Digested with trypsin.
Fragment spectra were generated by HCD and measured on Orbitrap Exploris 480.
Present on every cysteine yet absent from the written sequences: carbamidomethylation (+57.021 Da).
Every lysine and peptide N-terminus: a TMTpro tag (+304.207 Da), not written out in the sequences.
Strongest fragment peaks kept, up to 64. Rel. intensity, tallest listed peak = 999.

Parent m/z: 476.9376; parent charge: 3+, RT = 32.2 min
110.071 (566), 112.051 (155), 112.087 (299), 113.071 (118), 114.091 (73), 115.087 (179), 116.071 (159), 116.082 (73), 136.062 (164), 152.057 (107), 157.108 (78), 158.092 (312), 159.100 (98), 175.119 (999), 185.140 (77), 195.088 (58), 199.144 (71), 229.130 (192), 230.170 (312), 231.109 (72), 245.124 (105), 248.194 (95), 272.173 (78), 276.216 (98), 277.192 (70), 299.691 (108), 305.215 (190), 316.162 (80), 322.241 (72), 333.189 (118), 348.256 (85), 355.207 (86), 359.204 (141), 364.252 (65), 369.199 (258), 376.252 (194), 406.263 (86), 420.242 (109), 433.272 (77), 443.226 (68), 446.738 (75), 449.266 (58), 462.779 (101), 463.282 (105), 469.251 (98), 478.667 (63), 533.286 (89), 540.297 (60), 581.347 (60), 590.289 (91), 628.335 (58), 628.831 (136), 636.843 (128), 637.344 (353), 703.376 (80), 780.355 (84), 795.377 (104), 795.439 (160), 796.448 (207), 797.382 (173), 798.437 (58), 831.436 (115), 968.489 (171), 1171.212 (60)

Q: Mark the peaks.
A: y1 at 175.119 | y3 at 333.189 | y5 at 590.289 | y6 at 703.376 | y7 at 831.436 | y8 at 968.489 | b2++ at 299.691 | y1-H2O at 157.108 | y1-NH3 at 158.092 | y2-NH3 at 245.124 | y3-NH3 at 316.162 | b2-NH3 at 581.347 | b3-NH3++ at 355.207 | b6-NH3++ at 540.297 | imm H at 110.071 | imm R-NH3 at 112.087 | tag ion at 305.215

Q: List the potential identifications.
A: RHQLQEASR
Chance of being right: 99%

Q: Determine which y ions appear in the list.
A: y1, y3, y5, y6, y7 and y8.